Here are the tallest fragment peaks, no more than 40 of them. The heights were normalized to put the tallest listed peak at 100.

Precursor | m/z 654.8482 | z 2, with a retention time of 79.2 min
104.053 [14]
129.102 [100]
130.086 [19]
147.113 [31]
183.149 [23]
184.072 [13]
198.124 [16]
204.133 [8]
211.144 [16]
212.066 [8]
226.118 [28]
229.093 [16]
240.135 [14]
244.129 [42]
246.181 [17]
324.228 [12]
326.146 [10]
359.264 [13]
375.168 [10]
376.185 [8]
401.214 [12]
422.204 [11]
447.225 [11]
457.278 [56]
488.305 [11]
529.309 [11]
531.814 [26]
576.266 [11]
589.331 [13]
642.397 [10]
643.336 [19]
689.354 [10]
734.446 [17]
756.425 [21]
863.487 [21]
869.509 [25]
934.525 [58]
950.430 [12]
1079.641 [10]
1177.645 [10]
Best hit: MN[Deamidated]KAEFVELVK, near certain
Chemical formula: C59H97N13O18S | Precursor error: +1.8 ppm | Intensity explained: 49% | Cleavages seen: 9 of 10 | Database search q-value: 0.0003 | From protein: DNA-binding protein HU (hup, A0AAI8QHU3) | Residues: 1-11 | Organism: Helicobacter cinaedi | Precursor neutral mass: 1307.682 Da
Identified fragments: 104.053 = Imm-M, 129.102 = y1-H2O+, 130.086 = y1-NH3+, 147.113 = y1+, 246.181 = y2+, 359.264 = y3+, 375.168 = b3+, 376.185 = internal EFV, 447.225 = internal AEFV, 488.305 = y4+, 531.814 = y9++, 589.331 = y10++, 734.446 = y6+, 863.487 = y7+, 934.525 = y8+, 950.430 = b8+, 1177.645 = y10+

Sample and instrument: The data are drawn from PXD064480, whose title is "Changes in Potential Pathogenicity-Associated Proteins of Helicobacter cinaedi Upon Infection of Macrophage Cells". Species sampled: Helicobacter cinaedi CCUG 18818 = ATCC BAA-847. Conditions of this sample: strain: ATCC BAA-847. The sample was digested using trypsin. Tandem mass spectra were obtained on Q Exactive HF.